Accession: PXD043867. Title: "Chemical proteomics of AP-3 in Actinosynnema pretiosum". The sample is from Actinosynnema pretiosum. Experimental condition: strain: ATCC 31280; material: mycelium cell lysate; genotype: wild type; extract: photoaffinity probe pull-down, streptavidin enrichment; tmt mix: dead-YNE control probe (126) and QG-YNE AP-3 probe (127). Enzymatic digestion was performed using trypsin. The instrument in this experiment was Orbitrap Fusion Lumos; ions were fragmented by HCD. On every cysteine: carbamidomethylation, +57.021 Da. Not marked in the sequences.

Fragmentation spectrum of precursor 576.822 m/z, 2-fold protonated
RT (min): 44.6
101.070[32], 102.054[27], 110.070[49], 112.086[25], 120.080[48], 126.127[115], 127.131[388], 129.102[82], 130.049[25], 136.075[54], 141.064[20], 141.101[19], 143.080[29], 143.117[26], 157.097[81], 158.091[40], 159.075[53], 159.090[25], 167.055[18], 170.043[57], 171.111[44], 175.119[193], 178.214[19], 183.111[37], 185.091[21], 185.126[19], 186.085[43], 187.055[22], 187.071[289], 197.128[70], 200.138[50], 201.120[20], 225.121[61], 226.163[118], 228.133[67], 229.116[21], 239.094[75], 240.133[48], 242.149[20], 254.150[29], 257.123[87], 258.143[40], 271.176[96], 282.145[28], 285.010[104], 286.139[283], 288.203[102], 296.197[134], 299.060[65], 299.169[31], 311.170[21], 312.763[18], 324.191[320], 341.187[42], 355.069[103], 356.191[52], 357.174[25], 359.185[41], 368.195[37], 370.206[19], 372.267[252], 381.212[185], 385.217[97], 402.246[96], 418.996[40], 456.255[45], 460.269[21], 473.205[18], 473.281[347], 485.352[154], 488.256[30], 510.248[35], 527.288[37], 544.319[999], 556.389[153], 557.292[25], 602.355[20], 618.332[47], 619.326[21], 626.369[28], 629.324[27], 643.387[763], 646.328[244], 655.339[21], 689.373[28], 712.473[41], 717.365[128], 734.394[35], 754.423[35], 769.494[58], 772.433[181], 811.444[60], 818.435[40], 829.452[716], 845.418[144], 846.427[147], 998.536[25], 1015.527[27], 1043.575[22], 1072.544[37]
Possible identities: {"[-17.0265]-QLVGEVAANIR": "confident"}
Formula: C50H85N15O16
Calculated mass: 1151.6299 Da
Intensity explained: 63%
Bonds covered: 9 of 10
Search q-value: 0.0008
From protein: Large ribosomal subunit protein uL6 (rplF, A0AA45R2C3)
Residues: 140-150
Species: Actinosynnema pretiosum
Neutral mass: 1151.629 Da
Order not shown by the fragments: Q1-L2
Matched peaks:
mz,ion
101.070,Q immonium
102.054,E immonium
112.086,R-NH3 immonium
129.102,int. VG-CO
143.080,int. AA
143.117,int. VA-CO
157.097,int. VG
158.091,y1-NH3
159.075,int. GE-CO
171.111,int. VA
175.119,y1
186.085,int. AN
187.071,int. GE
197.128,a2
200.138,int. NI-CO
225.121,b2
228.133,int. NI
229.116,int. EV
242.149,int. VAA
257.123,int. AAN
271.176,y2-NH3
286.139,int. VGE
288.203,y2
296.197,a3
299.169,int. ANI
324.191,b3
356.191,int. VAAN
357.174,int. GEVA
370.206,int. AANI
381.212,b4
385.217,y3-NH3
402.246,y3
456.255,y4-NH3
473.281,y4
510.248,b5
527.288,y5-NH3
544.319,y5
626.369,y6-NH3
643.387,y6
754.423,y7-H2O
772.433,y7
811.444,y8-H2O
829.452,y8